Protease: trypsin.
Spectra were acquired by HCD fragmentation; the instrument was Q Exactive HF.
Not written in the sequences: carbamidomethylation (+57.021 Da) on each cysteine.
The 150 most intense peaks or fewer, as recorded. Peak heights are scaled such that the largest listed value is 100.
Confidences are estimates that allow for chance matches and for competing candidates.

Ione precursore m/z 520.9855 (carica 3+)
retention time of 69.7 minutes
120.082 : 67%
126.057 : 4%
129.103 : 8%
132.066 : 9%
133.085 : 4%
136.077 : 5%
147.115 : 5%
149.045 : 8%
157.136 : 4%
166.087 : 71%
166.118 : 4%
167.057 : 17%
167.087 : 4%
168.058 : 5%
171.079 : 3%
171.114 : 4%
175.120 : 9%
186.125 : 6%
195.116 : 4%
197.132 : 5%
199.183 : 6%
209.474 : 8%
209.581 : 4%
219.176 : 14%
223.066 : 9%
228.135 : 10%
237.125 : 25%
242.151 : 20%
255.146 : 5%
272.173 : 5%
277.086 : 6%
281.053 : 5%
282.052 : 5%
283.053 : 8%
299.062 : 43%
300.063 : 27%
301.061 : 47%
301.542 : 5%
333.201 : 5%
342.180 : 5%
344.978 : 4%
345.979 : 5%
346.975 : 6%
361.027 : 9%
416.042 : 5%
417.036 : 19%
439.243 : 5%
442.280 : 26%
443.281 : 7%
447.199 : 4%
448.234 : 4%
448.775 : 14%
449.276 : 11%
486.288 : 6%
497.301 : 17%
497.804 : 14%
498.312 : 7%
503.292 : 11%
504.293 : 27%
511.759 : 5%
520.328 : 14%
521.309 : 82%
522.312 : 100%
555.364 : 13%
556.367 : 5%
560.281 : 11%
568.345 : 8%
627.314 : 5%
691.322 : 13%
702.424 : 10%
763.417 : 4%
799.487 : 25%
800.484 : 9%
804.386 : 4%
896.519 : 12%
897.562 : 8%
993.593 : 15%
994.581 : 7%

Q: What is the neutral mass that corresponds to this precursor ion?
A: 1559.935 Da, obtained as 3 × (m/z − 1.00728).

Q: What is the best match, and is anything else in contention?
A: GALINVPPPFLGLPR, probability 99%

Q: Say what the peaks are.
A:
120.082,imm(F)
175.120,y1
242.151,b3
255.146,y2-NH3
272.173,y2
342.180,int(PPF)
442.280,y4
443.281,y4 M+1
448.775,y8²⁺
449.276,y8²⁺ M+1
497.301,y9²⁺
497.804,y9²⁺ M+1
555.364,y5
556.367,y5 M+1
568.345,b6
799.487,y7
800.484,y7 M+1
993.593,y9

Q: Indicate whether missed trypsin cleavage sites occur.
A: The peptide contains none.